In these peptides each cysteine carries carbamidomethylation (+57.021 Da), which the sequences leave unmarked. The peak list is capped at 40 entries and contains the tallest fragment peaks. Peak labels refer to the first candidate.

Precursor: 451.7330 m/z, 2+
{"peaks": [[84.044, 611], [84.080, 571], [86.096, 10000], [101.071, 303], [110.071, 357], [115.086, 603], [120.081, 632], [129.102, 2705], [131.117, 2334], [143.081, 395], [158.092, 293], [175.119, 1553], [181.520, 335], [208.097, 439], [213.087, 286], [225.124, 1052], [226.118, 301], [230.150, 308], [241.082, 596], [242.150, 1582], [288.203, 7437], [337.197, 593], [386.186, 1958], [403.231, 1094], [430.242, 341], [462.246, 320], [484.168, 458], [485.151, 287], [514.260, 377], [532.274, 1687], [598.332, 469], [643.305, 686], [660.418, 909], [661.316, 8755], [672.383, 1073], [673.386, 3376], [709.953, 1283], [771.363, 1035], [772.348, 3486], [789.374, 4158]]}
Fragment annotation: 175.119 -> y1 +R, 288.203 -> y2 +L, 403.231 -> y3 +D, 532.274 -> y4 +E, 661.316 -> y5 +E, 789.374 -> y6 +Q, 242.150 -> b2 +IQ, 158.092 -> y1-NH3, 514.260 -> y4-H2O, 643.305 -> y5-H2O, 771.363 -> y6-H2O, 772.348 -> y6-NH3, 386.186 -> y6-H2O++, 225.124 -> b2-NH3, 84.044 -> immonium E-H2O, 86.096 -> immonium L/I, 101.071 -> immonium Q
Best hit: IQEEDLR
Confidence: 0.99
PTMs: none
Backbone bonds with an ion: 6 of 6
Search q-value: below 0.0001
Organism: Toxoplasma gondii

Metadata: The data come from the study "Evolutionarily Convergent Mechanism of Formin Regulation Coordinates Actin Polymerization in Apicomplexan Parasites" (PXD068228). The sample is from Toxoplasma gondii ME49. Sample details: strain: ME49; extract: in-gel tryptic digest. Digestion of the proteins employed trypsin. The peptides were measured on Orbitrap Eclipse.